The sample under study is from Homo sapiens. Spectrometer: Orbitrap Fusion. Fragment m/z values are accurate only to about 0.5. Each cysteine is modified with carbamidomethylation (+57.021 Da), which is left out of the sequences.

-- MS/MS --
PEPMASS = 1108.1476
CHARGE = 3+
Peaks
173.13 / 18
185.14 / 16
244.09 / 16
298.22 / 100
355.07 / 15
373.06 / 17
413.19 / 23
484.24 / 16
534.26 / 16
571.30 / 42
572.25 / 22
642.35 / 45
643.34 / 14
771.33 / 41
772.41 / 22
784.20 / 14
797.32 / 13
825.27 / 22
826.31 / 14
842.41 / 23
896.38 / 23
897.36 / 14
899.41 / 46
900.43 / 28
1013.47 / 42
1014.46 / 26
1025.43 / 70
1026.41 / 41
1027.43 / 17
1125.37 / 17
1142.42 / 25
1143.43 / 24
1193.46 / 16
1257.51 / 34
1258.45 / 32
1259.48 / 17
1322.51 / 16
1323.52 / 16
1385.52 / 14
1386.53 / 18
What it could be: {"TAMSTPHVAEPAENEQDEQDENGAEASADLR(+10.01)": 0.99}
Formula: C126[13C]6H206N36[15N]4O58S; Backbone bonds with an ion: 19 of 30; Stretches of unproven order: T1-A2, M3-V8, P11-A12, N14-E18
Marked peaks: 173.13: b2; 185.14: y1; 298.22: y2; 373.06: b4-H2O; 413.19: y3; 484.24: y4; 571.30: y5; 642.35: y6; 643.34: y6 isotope; 771.33: y7; 772.41: y7 isotope; 797.32: a8; 825.27: b8; 826.31: b8 isotope; 842.41: y8; 896.38: b9; 897.36: b9 isotope; 899.41: y9; 900.43: y9 isotope; 1013.47: y10; 1014.46: y10 isotope; 1025.43: b10; 1026.41: b10 isotope; 1125.37: y11-NH3; 1142.42: y11; 1193.46: b12; 1257.51: y12; 1258.45: y12 isotope; 1322.51: b13; 1323.52: b13 isotope; 1385.52: y13